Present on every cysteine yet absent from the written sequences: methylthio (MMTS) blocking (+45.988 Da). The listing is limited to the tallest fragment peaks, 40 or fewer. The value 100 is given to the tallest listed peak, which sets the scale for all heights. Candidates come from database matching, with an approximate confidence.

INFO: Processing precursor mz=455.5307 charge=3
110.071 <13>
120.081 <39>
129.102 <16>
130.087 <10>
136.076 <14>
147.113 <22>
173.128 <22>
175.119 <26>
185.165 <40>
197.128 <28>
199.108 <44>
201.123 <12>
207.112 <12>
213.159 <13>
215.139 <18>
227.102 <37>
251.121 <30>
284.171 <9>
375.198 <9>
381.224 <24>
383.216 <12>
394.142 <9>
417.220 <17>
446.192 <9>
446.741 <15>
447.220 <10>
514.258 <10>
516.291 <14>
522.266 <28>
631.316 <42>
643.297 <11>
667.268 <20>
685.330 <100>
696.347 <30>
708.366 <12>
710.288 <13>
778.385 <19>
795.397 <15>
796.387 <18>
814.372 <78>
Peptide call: QLTCTEEMAHR - 0.90
Calculated mass: 1363.5683 Da
Precursor mass error: +1.5 ppm
Matched intensity: 8%
Cleavages seen: 4 of 10
Protein: Na(+)/H(+) exchange regulatory cofactor NHE-RF2 (Nherf2, Q920G2)
Location: 100-110
Species: Rattus norvegicus
Precursor neutral mass: 1363.570 Da
Ions assigned: 110.071 immonium H | 175.119 y1 | 383.216 y3 | 514.258 y4 | 643.297 y5

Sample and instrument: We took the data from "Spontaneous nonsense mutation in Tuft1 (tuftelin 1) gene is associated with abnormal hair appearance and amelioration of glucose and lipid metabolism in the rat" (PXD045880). organism=Rattus norvegicus. For digestion, trypsin was used. Spectra from Orbitrap Exploris 480, fragmentation method HCD.